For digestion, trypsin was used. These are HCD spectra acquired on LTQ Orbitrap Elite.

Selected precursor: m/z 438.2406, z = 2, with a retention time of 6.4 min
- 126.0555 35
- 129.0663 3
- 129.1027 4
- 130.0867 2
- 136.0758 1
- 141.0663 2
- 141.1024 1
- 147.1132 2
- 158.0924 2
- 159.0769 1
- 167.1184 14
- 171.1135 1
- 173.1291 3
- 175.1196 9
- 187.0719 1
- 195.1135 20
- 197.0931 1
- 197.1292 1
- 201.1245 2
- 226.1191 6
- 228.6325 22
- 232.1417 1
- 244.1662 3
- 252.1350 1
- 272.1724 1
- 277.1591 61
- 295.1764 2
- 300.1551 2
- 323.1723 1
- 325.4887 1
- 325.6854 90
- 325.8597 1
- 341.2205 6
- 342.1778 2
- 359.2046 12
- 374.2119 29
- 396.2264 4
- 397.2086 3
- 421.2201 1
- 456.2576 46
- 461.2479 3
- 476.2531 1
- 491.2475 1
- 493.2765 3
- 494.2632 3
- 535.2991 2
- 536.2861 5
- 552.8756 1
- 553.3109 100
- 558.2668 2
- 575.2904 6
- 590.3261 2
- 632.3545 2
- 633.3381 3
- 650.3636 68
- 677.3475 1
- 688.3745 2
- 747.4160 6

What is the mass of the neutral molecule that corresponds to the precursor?
874.467 Da, where the mass equals 2 times (m/z − 1.00728).

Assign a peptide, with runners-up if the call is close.
GAPPPPPSR 0.99

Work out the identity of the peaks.
b2 = 129.0663, y1-17 = 158.0924, internal PP-28 = 167.1184, y1 = 175.1196, internal PP = 195.1135, b3 = 226.1191, y4^2 = 228.6325, y5^2 = 277.1591, a4 = 295.1764, b4 = 323.1723, y6^2 = 325.6854, y3-17 = 342.1778, y3 = 359.2046, y7^2 = 374.2119, y4 = 456.2576, internal PPPPS = 476.2531, y5-18 = 535.2991, y5-17 = 536.2861, y5 = 553.3109, y6-18 = 632.3545, y6-17 = 633.3381, y6 = 650.3636, y7 = 747.4160

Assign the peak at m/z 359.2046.
Ion y3 is the peak at m/z 359.2046: the last 3 residues (PSR), charge 1+.